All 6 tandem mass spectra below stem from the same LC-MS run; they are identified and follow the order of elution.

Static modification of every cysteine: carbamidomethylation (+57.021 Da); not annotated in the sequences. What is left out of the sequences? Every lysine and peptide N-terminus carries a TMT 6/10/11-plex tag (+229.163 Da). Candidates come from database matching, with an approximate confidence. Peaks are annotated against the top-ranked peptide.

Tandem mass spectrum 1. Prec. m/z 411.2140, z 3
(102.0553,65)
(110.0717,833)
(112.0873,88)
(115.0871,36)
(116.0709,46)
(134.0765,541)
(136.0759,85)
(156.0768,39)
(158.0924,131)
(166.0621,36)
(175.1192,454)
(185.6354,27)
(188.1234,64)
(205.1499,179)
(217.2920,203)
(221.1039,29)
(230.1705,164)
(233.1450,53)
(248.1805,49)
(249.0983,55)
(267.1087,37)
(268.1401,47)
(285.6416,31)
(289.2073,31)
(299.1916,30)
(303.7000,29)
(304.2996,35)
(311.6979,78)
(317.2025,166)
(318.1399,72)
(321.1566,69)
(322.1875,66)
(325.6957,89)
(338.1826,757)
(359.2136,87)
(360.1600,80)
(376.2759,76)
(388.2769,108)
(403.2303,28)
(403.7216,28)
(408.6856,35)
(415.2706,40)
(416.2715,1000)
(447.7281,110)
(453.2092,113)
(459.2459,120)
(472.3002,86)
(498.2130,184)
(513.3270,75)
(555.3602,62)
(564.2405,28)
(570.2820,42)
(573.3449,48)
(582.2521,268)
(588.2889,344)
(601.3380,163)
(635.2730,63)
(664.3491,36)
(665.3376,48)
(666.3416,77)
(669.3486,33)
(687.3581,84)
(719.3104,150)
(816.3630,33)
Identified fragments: [(175.12, "y(1)"), (338.18, "y(2)"), (453.21, "y(3)"), (582.25, "y(4)"), (719.31, "y(5)"), (360.16, "y(5)^2+"), (816.36, "y(6)"), (408.69, "y(6)^2+"), (317.20, "b(1)"), (416.27, "b(2)"), (513.33, "b(3)"), (325.70, "b(4)^2+"), (447.73, "b(6)^2+"), (158.09, "y(1)-NH3"), (321.16, "y(2)-NH3"), (564.24, "y(4)-H2O"), (289.21, "a(1)"), (388.28, "a(2)"), (249.10, "internal HE-H2O"), (267.11, "internal HE"), (102.06, "imm E"), (110.07, "imm H"), (112.09, "imm R-NH3"), (136.08, "imm Y"), (230.17, "cleaved tag")]
Assignment: SVPHEDYR
Confidence in the match: secure
Competing matches: none in contention
Calculated monoisotopic mass: 1230.6196 Da

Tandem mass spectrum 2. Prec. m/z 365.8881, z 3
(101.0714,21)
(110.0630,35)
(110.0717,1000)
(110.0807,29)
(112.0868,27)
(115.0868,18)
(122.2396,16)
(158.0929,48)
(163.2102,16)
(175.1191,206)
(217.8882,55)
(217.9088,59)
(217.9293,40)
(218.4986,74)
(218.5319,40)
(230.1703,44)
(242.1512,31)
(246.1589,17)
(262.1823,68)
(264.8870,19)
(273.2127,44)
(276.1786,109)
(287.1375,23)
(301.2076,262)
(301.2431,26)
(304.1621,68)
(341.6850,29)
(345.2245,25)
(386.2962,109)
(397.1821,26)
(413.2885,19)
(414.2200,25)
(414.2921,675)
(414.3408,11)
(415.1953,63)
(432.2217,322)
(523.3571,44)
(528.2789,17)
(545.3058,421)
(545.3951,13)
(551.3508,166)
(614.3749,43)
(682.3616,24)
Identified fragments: [(175.12, "y(1)"), (304.16, "y(2)"), (432.22, "y(3)"), (545.31, "y(4)"), (682.36, "y(5)"), (341.69, "y(5)^2+"), (301.21, "b(1)"), (414.29, "b(2)"), (551.35, "b(3)"), (276.18, "b(3)^2+"), (158.09, "y(1)-NH3"), (287.14, "y(2)-NH3"), (415.20, "y(3)-NH3"), (528.28, "y(4)-NH3"), (273.21, "a(1)"), (386.30, "a(2)"), (523.36, "a(3)"), (242.15, "internal LQ"), (101.07, "imm Q"), (110.07, "imm H"), (112.09, "imm R-NH3"), (230.17, "cleaved tag")]
Assignment: ALHLQER
Confidence in the match: probable
Competing matches: ALHIQER (outside chance)
Leucine and isoleucine cannot be told apart here.
Calculated monoisotopic mass: 1094.6399 Da

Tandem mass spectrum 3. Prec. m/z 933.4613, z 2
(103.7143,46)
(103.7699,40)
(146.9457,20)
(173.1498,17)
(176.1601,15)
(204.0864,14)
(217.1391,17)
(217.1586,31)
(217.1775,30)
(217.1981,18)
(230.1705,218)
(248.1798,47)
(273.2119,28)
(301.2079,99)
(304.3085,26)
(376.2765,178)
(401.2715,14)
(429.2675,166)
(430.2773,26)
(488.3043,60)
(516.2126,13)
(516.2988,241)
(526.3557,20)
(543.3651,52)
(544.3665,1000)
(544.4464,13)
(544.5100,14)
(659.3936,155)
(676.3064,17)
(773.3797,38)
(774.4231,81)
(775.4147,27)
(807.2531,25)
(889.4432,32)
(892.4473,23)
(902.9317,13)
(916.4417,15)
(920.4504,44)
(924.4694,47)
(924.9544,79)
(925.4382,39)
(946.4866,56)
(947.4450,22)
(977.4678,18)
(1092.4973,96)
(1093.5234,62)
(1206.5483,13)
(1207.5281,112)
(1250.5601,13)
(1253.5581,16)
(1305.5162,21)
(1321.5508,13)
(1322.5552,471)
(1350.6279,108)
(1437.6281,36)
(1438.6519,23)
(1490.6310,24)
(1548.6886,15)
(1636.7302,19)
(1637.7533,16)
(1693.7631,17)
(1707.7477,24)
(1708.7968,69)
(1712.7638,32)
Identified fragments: [(376.28, "y(1)"), (544.37, "y(3)"), (659.39, "y(4)"), (774.42, "y(5)"), (889.44, "y(6)"), (1093.52, "y(8)"), (1253.56, "y(9)"), (1350.63, "y(10)"), (301.21, "b(1)"), (429.27, "b(2)"), (516.30, "b(3)"), (773.38, "b(5)"), (920.45, "b(6)"), (977.47, "b(7)"), (1092.50, "b(8)"), (1207.53, "b(9)"), (1322.56, "b(10)"), (1490.63, "b(12)"), (526.36, "y(3)-H2O"), (1548.69, "y(12)-NH3"), (1305.52, "b(10)-NH3"), (273.21, "a(1)"), (401.27, "a(2)"), (488.30, "a(3)"), (924.47, "p-H2O^2+"), (924.95, "p-NH3^2+"), (230.17, "cleaved tag")]
Assignment: AQSPCFGDDDPAK
Confidence in the match: secure
Competing matches: none in contention
Calculated monoisotopic mass: 1864.9031 Da

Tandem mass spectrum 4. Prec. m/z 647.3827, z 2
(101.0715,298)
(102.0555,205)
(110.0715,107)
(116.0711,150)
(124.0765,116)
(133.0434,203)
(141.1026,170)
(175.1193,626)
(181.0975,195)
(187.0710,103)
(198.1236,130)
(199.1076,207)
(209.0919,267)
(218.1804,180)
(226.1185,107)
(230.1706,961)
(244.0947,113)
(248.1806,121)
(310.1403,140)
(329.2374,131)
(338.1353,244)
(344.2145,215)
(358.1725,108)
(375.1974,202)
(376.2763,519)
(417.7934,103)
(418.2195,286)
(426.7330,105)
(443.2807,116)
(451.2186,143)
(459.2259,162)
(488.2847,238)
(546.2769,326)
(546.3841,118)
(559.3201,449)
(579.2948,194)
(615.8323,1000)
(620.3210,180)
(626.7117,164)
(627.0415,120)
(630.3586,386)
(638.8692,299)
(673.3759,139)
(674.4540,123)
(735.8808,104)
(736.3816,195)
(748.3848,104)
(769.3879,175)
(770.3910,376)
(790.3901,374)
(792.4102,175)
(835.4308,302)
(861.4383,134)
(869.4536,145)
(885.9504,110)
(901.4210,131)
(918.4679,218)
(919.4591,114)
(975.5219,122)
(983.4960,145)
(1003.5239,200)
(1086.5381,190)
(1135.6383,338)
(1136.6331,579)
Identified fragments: [(376.28, "y(1)"), (546.38, "y(3)"), (344.21, "b(1)"), (620.32, "b(3)"), (748.38, "b(4)"), (638.87, "p-NH3^2+"), (101.07, "imm Q"), (102.06, "imm E"), (230.17, "cleaved tag")]
Assignment: NFEQGLK
Confidence in the match: probable
Competing matches: none in contention
Calculated monoisotopic mass: 1292.7494 Da

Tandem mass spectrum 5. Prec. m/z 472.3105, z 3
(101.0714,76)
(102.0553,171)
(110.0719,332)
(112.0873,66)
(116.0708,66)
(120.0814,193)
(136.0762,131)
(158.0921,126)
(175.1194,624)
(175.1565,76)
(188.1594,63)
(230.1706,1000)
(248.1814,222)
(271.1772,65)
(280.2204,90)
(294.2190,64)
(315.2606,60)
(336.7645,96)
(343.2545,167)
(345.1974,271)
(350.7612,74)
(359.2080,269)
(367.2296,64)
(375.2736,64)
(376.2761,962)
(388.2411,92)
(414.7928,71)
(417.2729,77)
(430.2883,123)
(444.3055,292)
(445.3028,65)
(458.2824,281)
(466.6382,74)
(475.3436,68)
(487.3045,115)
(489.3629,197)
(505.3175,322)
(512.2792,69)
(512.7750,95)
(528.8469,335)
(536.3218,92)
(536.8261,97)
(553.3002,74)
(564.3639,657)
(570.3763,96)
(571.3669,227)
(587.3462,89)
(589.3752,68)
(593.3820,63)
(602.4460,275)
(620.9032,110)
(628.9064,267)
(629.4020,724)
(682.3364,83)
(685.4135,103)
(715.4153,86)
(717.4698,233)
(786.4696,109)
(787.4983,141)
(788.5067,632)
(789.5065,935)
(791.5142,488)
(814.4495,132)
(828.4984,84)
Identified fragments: [(175.12, "y(1)"), (587.35, "y(5)"), (715.42, "y(6)"), (828.50, "y(7)"), (294.22, "b(1)^2+"), (350.76, "b(2)^2+"), (414.79, "b(3)^2+"), (528.85, "b(5)^2+"), (564.36, "b(6)^2+"), (620.90, "b(7)^2+"), (158.09, "y(1)-NH3"), (271.18, "y(2)-NH3"), (466.64, "p-NH3^3+"), (101.07, "imm Q"), (112.09, "imm R-NH3"), (230.17, "cleaved tag")]
Assignment: KIQDLAIR
Confidence in the match: secure
Competing matches: none in contention
Calculated monoisotopic mass: 1413.9073 Da

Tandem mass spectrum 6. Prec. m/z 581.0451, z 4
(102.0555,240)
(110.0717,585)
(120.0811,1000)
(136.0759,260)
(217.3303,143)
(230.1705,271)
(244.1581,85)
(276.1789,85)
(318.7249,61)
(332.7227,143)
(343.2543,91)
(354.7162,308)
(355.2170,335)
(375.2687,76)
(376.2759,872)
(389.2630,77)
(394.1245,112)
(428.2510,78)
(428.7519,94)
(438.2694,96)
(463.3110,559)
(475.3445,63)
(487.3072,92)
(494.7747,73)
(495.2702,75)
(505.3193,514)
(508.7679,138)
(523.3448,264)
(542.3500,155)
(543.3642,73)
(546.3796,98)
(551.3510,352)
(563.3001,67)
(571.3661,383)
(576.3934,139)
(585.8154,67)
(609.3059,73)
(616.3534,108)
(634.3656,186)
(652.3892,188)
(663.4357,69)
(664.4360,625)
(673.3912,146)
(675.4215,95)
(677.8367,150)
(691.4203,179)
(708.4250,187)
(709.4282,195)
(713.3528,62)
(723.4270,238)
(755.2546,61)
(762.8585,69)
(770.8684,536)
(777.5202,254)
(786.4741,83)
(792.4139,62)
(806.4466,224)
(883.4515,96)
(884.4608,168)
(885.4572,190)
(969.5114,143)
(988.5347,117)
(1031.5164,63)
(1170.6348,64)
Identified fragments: [(376.28, "y(1)"), (505.32, "y(2)"), (634.37, "y(3)"), (343.25, "b(1)"), (542.35, "b(3)"), (673.39, "b(4)"), (786.47, "b(5)"), (988.53, "b(7)"), (563.30, "b(8)^2+"), (677.84, "b(10)^2+"), (713.35, "b(11)^2+"), (770.87, "b(12)^2+"), (487.31, "y(2)-H2O"), (244.16, "y(2)-H2O^2+"), (616.35, "y(3)-H2O"), (102.06, "imm E"), (110.07, "imm H"), (120.08, "imm F"), (230.17, "cleaved tag")]
Assignment: LAQMISDHNDADFEEK
Confidence in the match: secure
Competing matches: none in contention
Calculated monoisotopic mass: 2320.1411 Da

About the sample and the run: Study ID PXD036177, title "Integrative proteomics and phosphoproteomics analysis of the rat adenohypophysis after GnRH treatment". The sample comes from Rattus norvegicus. Sample conditions: material: adenohypophysis; multiplexed conditions: negative control and GnRH (gonadorelin) treated. Protease: trypsin. Mass spectrometer: Q Exactive HF. Fragmentation method: HCD.